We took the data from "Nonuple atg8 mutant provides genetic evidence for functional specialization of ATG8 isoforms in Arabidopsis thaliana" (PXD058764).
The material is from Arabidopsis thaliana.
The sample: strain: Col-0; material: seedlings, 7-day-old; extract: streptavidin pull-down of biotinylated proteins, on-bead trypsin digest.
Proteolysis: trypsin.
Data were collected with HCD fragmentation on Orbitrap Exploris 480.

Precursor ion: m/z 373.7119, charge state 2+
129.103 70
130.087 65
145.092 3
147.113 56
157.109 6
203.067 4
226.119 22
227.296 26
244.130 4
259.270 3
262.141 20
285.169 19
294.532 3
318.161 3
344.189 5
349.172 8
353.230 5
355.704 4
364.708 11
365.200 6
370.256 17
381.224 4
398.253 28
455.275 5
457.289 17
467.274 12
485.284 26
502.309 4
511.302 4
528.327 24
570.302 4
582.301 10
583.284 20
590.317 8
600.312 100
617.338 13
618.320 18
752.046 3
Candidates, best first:
1. RGALSDK	near certain, 99%
Calculated mass: 745.4083 Da
Error: +1.3 ppm
Explained intensity: 76%
Cleavages seen: 5 of 6
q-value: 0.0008
Observed mass: 745.409 Da
Order not shown by the fragments: G2-A3
Annotation:
m/z 600.312: b6
m/z 129.103: y1-H2O
m/z 130.087: y1-NH3
m/z 147.113: y1
m/z 398.253: b4
m/z 485.284: b5
m/z 583.284: b6-NH3
m/z 262.141: y2
m/z 285.169: b3
m/z 457.289: a5
m/z 370.256: a4
m/z 467.274: b5-H2O
m/z 364.708: p-H2O^2
m/z 582.301: b6-H2O
m/z 349.172: y3
m/z 590.317: y6
m/z 365.200: p-NH3^2
m/z 203.067: internal SD
m/z 244.130: y2-H2O
m/z 381.224: b4-NH3